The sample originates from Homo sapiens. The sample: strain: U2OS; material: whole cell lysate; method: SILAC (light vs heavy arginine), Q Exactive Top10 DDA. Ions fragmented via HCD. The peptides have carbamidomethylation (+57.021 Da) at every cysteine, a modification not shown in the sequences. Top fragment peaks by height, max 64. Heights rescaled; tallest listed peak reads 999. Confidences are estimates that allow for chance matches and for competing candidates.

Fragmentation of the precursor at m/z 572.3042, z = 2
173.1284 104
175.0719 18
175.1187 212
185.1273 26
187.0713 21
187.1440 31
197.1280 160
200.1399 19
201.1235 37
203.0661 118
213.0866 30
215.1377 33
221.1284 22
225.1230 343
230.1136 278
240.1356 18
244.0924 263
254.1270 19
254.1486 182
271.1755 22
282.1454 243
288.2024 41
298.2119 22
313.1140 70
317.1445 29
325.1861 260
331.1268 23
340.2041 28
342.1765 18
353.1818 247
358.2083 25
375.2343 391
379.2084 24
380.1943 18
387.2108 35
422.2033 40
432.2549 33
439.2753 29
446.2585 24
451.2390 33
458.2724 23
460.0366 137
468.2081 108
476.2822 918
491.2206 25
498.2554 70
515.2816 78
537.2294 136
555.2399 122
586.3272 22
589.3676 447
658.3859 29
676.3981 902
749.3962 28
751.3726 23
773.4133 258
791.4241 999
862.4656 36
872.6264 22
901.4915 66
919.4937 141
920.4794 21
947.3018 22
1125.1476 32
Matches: {"(pyro)-QLGADSLTSLR": "99%"}
Modified residues: cyclisation to pyroglutamate on the N-terminus
Molecular formula: C48H82N14O18
Calculated monoisotopic mass: 1142.5932 Da
Backbone bonds with an ion: 9 of 10
Residues whose order the peaks leave open: Q1-L2
Ion assignments: y7 at 791.4241; y4 at 476.2822; y6 at 676.3981; y5 at 589.3676; y3 at 375.2343; b2 at 225.1230; int(GAD) at 244.0924; a4 at 325.1861; y7-H2O at 773.4133; b4 at 353.1818; b3 at 282.1454; y1 at 175.1187; a3 at 254.1486; a2 at 197.1280; b6-H2O at 537.2294; b6 at 555.2399; int(DS) at 203.0661; b5 at 468.2081; int(SL-CO) at 173.1284; y2 at 288.2024; int(SL) at 201.1235; y8 at 862.4656; y7-H2O++ at 387.2108; y9-H2O++ at 451.2390; int(LT) at 215.1377; int(LT-CO) at 187.1440; y6-H2O at 658.3859; y3-NH3 at 358.2083; int(GADS) at 331.1268; y4-H2O at 458.2724; y2-NH3 at 271.1755; int(AD) at 187.0713; int(DS-CO) at 175.0719